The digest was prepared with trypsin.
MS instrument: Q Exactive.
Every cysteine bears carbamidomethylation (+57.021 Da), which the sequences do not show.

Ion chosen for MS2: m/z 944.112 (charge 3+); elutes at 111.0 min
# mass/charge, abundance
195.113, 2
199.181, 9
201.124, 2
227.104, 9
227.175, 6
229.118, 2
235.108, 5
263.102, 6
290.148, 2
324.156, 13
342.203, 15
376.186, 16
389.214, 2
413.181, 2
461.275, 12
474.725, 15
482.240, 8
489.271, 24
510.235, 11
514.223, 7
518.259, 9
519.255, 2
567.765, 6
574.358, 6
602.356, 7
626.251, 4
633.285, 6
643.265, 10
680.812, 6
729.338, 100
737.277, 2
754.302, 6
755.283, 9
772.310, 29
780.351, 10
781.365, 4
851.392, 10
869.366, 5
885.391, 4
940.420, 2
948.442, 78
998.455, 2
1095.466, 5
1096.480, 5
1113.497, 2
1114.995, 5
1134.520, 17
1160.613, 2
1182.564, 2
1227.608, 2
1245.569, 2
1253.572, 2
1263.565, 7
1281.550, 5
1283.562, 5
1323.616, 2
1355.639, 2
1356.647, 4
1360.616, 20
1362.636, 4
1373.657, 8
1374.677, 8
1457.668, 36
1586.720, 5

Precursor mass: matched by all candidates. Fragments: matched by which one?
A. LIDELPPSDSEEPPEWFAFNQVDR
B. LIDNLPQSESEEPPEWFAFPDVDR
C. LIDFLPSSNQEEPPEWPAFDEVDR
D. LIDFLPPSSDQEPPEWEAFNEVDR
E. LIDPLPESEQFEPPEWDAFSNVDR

Answer C: LIDFLPSSNQEEPPEWPAFDEVDR. The b and y ion matches total 6 for A, 6 for B, 23 for C, 9 for D and 6 for E.

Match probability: 0.99
Assignments: 729.338 -> y12++; 948.442 -> y8; 1457.668 -> y12; 489.271 -> b4; 1360.616 -> y11; 1134.520 -> y9; 376.186 -> int IDF; 342.203 -> b3; 474.725 -> y8++; 324.156 -> int EPP; 461.275 -> a4; 510.235 -> int PPEW; 851.392 -> y7; 643.265 -> int PSSNQE; 780.351 -> y6; 518.259 -> y4; 227.104 -> int EP; 199.181 -> a2; 1373.657 -> b12; 602.356 -> b5; 1263.565 -> y10; 514.223 -> int PSSNQ; 263.102 -> int DF; 227.175 -> b2; 574.358 -> a5; 680.812 -> y11++; 567.765 -> y9++; 633.285 -> y5; 235.108 -> int DF-CO; 1114.995 -> y19++; 1586.720 -> y13; 1356.647 -> b12-NH3; 389.214 -> y3; 229.118 -> int ID; 413.181 -> int PEW; 201.124 -> int ID-CO; 195.113 -> y3++; 1355.639 -> b12-H2O; 290.148 -> y2